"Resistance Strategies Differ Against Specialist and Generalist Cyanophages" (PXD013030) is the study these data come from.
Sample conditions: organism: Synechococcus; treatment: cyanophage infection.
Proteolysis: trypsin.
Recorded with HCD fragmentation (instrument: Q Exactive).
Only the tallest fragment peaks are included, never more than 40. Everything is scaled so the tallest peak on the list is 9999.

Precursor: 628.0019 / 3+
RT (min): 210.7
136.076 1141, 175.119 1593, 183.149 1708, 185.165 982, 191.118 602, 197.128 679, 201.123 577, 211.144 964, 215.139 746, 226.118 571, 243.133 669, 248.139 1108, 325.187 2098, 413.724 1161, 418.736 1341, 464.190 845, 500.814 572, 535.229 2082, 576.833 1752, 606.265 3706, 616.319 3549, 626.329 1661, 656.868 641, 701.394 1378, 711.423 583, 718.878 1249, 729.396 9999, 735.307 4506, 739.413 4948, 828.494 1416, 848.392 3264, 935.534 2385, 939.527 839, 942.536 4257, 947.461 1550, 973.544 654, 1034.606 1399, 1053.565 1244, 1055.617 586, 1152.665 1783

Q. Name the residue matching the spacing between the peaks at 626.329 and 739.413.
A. That is a gap of 113.084, so it matches leucine or isoleucine (L/I) (residue mass 113.084).

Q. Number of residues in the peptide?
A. 16 residues long.

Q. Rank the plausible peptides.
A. IHFLDIPVVIEAAC[Carbamidomethyl]ER
Reliability: 99%

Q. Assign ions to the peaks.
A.
175.119 y1
464.190 y3
535.229 y4
606.265 y5
735.307 y6
848.392 y7
947.461 y8
626.329 b5
739.413 b6
418.736 b7++
935.534 b8
1034.606 b9
711.423 a6
183.149 internal IP-CO
197.128 internal PV
211.144 internal IP
215.139 internal IE-CO
243.133 internal IE

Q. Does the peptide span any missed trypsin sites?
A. The peptide contains none.

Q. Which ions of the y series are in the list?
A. y1, y3, y4, y5, y6, y7 and y8.